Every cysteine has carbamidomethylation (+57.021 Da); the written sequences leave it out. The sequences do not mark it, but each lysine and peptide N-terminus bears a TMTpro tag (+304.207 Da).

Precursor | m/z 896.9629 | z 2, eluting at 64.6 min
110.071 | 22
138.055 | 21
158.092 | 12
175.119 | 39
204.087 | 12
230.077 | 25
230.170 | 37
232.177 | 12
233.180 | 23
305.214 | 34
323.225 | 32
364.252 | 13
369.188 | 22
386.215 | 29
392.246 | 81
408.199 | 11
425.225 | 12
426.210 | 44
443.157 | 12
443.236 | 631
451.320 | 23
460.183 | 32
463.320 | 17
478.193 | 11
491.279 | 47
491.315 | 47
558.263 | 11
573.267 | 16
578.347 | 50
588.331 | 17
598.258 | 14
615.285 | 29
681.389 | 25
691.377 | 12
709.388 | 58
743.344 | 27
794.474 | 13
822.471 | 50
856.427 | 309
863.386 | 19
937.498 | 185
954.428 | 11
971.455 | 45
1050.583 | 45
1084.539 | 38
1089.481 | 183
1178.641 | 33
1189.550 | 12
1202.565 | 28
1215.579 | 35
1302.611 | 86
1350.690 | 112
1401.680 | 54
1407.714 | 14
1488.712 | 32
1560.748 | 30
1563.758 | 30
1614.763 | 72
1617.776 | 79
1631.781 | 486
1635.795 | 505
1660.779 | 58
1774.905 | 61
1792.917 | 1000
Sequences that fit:
1) SVSMLDLQGDGPGGR (0.99)
Calculated monoisotopic mass: 1791.9110 Da; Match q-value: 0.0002; From protein: Ras/Rap GTPase-activating protein SynGAP (Syngap1, Q9QUH6); Location: 840-854; Taxon: Rattus norvegicus; Precursor neutral mass: 1791.911 Da
Annotation: prec+ (1792.917), y_5+ (443.236), y_9+ (856.427), b_6+ (937.498), b_10+ (1350.690), y_13+ (1302.611), b_1+ (392.246), b_4+ (709.388), y_14+ (1401.680), b_5+ (822.471), b_3+ (578.347), b_2+ (491.315), b_7+ (1050.583), y_10+ (971.455), y_5-NH3+ (426.210), y_1+ (175.119), y_11+ (1084.539), y_12+ (1215.579), tag ion (305.214), b_8+ (1178.641), y_4+ (386.215), y_7+ (615.285), y_8+ (743.344), int GDG (230.077), a_4+ (681.389), y_4-NH3+ (369.188), a_2+ (463.320), y_7-NH3+ (598.258), b_11+ (1407.714), a_5+ (794.474), a_1+ (364.252), b_4-H2O+ (691.377), y_1-NH3+ (158.092), y_6+ (558.263), y_10-NH3+ (954.428)

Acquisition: Species sampled: Rattus norvegicus. Recorded for this sample: material: hippocampus; time: aged (70 weeks old at start); tmt mix: ethanol gavage and water gavage rats; fraction: 24. Digestion was done with trypsin. Instrument | Q Exactive HF.